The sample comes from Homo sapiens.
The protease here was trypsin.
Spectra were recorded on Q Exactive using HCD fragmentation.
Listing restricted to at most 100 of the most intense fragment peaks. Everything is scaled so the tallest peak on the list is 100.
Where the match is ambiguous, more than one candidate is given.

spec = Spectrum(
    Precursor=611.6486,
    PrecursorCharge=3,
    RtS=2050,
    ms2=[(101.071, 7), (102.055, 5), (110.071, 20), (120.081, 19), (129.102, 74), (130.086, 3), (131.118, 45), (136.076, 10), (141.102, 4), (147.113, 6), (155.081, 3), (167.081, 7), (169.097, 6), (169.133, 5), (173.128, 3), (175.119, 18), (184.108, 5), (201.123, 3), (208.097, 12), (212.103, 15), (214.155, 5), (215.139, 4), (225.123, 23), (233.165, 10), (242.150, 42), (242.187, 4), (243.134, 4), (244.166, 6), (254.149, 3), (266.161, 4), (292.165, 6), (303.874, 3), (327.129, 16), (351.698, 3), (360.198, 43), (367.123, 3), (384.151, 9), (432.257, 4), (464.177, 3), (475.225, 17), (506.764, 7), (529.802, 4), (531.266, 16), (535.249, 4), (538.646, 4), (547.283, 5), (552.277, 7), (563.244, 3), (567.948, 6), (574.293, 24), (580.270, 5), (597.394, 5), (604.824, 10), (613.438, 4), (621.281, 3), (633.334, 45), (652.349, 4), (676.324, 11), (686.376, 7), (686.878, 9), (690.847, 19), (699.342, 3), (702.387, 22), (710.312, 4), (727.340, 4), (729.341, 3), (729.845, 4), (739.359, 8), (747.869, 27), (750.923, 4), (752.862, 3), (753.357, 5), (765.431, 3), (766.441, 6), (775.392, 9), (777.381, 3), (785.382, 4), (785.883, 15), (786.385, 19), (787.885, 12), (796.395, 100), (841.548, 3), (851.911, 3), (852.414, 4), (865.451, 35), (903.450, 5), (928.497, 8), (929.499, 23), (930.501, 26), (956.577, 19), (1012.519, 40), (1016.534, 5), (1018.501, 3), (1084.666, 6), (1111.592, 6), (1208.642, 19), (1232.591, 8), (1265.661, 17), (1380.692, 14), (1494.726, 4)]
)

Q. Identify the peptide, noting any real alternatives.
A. IQPNDGPVFYKVDGQR
P(correct): 99%
Other possibilities: none found

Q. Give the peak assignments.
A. 101.071 -> Q immonium, 120.081 -> F immonium, 136.076 -> Y immonium, 155.081 -> int. GP, 175.119 -> y1, 184.108 -> int. PN-28, 212.103 -> int. PN, 214.155 -> a2, 225.123 -> b2-17, 242.150 -> b2, 254.149 -> int. GPV, 292.165 -> int. YK, 327.129 -> int. PND, 351.698 -> y6^2+, 360.198 -> y3, 384.151 -> int. PNDG, 475.225 -> y4, 506.764 -> y8^2+, 531.266 -> y14^3+, 574.293 -> y5, 580.270 -> int. PNDGPV, 604.824 -> y10^2+, 633.334 -> y11^2+, 690.847 -> y12^2+, 702.387 -> y6, 739.359 -> y13-17^2+, 747.869 -> y13^2+, 787.885 -> y14-17^2+, 796.395 -> y14^2+, 851.911 -> y15-17^2+, 852.414 -> y15-17^2+ 13C, 865.451 -> y7, 1012.519 -> y8, 1111.592 -> y9, 1208.642 -> y10, 1265.661 -> y11, 1380.692 -> y12, 1494.726 -> y13
Probable co-eluting peptide: HKDIDILIVR, charge 2, m/z 611.37; its peaks: 266.161 -> b2, 613.438 -> y5, 841.548 -> y7, 956.577 -> y8, 1084.666 -> y9